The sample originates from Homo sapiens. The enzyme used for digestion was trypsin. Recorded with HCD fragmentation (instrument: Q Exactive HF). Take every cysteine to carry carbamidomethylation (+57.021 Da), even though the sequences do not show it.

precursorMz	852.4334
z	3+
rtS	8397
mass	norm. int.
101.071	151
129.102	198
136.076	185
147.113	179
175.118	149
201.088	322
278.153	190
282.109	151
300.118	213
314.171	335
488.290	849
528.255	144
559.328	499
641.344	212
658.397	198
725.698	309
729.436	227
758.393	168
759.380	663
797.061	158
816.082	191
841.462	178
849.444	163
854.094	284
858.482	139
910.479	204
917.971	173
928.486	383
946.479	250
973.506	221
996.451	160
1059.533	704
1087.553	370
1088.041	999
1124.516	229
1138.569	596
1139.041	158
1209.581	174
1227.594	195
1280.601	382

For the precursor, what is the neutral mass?
M = (m/z − 1.00728) × 3 = 2554.278 Da.

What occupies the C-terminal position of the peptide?
K, that is, lysine.

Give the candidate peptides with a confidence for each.
YVQHISLSPDSIQNDEAVAPLMK
Probability: 0.99
Could also be: none

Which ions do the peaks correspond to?
y4 488.29
y21-NH3 2+ 1138.57
y5 559.33
b8 928.49
y10 1087.55
internal EA 201.09
y7 729.44
y9 973.51
internal SPD 300.12
b5 641.34
b8-H2O 910.48
y6 658.40
y1-H2O 129.10
b11 1227.59
y2 278.15
immonium Y 136.08
y1 147.11
b7 841.46
b11-H2O 1209.58
internal SPD-H2O 282.11
immonium Q 101.07
b4 528.26
y8 858.48

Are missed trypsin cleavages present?
It has none.

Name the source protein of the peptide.
BAI1-associated protein 3 (BAIAP3, O94812), residues 874 to 896.

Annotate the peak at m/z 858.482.
m/z 858.482 is y8: the last 8 residues (EAVAPLMK), charge 1+.